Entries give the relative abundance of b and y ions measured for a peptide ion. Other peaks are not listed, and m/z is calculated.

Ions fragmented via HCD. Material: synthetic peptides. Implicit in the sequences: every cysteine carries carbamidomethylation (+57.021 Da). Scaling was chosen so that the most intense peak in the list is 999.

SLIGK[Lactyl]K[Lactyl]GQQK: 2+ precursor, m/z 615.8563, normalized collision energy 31
1084.600 19 = b9+ | 1030.589 406 = y8+ | 956.541 12 = b8+ | 917.505 999 = y7+ | 860.484 113 = y6+ |
660.367 367 = y5+ | 572.340 25 = y9++ | 571.345 43 = b5+ | 515.798 280 = y8++ | 460.251 337 = y4+ |
459.256 119 = y7++ | 430.745 85 = y6++ | 403.230 43 = y3+ | 371.229 124 = b4+ | 314.207 72 = b3+ |
275.171 138 = y2+ | 201.123 798 = b2+ | 147.113 171 = y1+

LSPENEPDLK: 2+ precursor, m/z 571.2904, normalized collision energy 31
1028.490 69 = y9+ | 941.457 213 = y8+ | 844.405 84 = y7+ | 767.357 8 = b7+ | 715.362 204 = y6+ |
541.262 6 = b5+ | 472.277 160 = y4+ | 471.232 771 = y8++ | 427.219 20 = b4+ | 375.224 29 = y3+ |
298.176 16 = b3+ | 260.197 341 = y2+ | 201.123 165 = b2+ | 147.113 999 = y1+

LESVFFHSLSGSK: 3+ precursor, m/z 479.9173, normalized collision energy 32
1009.510 310 = y9+ | 862.442 614 = y8+ | 723.371 34 = b6+ | 715.373 267 = y7+ | 662.830 134 = y12++ |
598.309 175 = y11++ | 578.314 245 = y6+ | 505.259 282 = y9++ | 491.282 27 = y5+ | 431.725 92 = y8++ |
429.234 60 = b4+ | 378.198 61 = y4+ | 358.190 202 = y7++ | 291.166 77 = y3+ | 289.661 33 = y6++ |
243.134 701 = b2+ | 234.145 236 = y2+ | 147.113 999 = y1+

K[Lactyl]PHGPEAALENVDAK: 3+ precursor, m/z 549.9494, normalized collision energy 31
973.510 172 = b9+ | 930.489 21 = y9+ | 860.426 569 = b8+ | 789.389 890 = b7+ | 788.415 328 = y7+ |
675.331 516 = y6+ | 608.801 270 = b11++ | 607.307 21 = y12++ | 546.288 370 = y5+ | 492.257 281 = b4+ |
487.259 62 = b9++ | 435.235 253 = b3+ | 432.245 85 = y4+ | 430.717 343 = b8++ | 395.198 952 = b7++ |
394.711 233 = y7++ | 359.680 293 = b6++ | 333.177 219 = y3+ | 298.176 473 = b2+ | 218.150 999 = y2+ |
147.113 520 = y1+